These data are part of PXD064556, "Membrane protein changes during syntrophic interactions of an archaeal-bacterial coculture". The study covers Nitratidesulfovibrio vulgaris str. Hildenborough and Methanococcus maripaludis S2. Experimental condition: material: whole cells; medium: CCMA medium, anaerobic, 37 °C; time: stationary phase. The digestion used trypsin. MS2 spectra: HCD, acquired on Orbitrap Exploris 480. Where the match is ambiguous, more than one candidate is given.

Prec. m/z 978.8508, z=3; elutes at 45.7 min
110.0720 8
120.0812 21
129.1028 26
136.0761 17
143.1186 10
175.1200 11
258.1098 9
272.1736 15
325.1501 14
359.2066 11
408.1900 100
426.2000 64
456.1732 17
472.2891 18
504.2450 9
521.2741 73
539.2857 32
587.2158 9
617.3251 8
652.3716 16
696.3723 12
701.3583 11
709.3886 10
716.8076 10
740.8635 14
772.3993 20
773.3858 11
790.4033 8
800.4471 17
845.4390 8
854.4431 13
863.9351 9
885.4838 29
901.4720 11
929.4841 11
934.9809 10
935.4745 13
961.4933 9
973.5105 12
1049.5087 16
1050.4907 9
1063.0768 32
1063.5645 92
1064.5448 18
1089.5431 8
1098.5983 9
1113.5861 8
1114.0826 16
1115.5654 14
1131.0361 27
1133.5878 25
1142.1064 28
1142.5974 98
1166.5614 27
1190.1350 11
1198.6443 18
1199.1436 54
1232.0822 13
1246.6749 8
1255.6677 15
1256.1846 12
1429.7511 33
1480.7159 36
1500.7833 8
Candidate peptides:
1. GN(-nh3)GLTLLGTPAGVGDKAPSFNVLANDLSPR: likely
Peak identities:
b_5-H2O	408.1900
b_6-H2O	521.2741
b_5	426.2000
y_13	1429.7511
b_6	539.2857
y_8	885.4838
y_23(2+)	1142.1064
y_23-NH3(2+)	1133.5878
immonium F	120.0812
y_7	772.3993
y_4	472.2891
y_24(2+)	1198.6443
y_22(2+) M+1	1114.0826
b_7	652.3716
y_2	272.1736
b_4	325.1501
y_3	359.2066
y_6	701.3583
y_24-NH3(2+)	1190.1350
y_1	175.1200
b_8	709.3886
b_11-NH3	961.4933
y_10	1098.5983
y_16-NH3(2+)	863.9351
y_14	1500.7833
b_19(2+)	845.4390
y_22(2+)	1113.5861
y_25-NH3(2+)	1246.6749